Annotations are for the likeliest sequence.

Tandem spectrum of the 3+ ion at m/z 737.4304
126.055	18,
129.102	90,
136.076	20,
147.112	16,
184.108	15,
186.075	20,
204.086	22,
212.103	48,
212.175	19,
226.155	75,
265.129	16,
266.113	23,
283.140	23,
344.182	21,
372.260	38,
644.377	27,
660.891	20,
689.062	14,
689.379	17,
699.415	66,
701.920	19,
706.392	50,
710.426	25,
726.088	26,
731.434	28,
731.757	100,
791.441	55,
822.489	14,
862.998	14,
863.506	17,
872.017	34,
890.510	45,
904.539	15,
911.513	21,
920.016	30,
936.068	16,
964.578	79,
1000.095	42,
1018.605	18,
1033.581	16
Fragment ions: y(1) +K at 147.112, y(3) +PK at 372.260, y(6) +GTN at 644.377, y(7) +F at 791.441, y(8) +V at 890.510, y(9) +K at 1018.605, y(14)(2+) at 822.489, y(15)(2+) +V at 872.017, y(16)(2+) +K at 936.068, y(17)(2+) +G at 964.578, y(18)(2+) +A at 1000.095, y(19)(3+) +P at 699.415, b(2) +NP at 212.103, b(3) +A at 283.140, b(12)(2+) at 660.891, b(13)(2+) +V at 710.426, b(16)(2+) +FGT at 862.998, b(17)(2+) +N at 920.016, y(1)-H2O at 129.102, y(15)-NH3(2+) at 863.506, b(3)-H2O at 265.129, b(3)-NH3 at 266.113, a(2) at 184.108, parent-H2O(3+) at 731.434, parent-NH3(3+) at 731.757, int. PK at 226.155
Possible identities:
1. NPAGKVLRNELKVFGTNPKK (0.99)
PTMs: none; Monoisotopic mass: 2209.2695 Da; Matched intensity: 77%; Backbone bonds with an ion: 13 of 19; Taxon: Diaphorina citri

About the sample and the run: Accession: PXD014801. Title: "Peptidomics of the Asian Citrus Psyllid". The material is from Diaphorina citri. The peptides went into the measurement without being digested by a protease. The spectra were recorded on Orbitrap Fusion Lumos.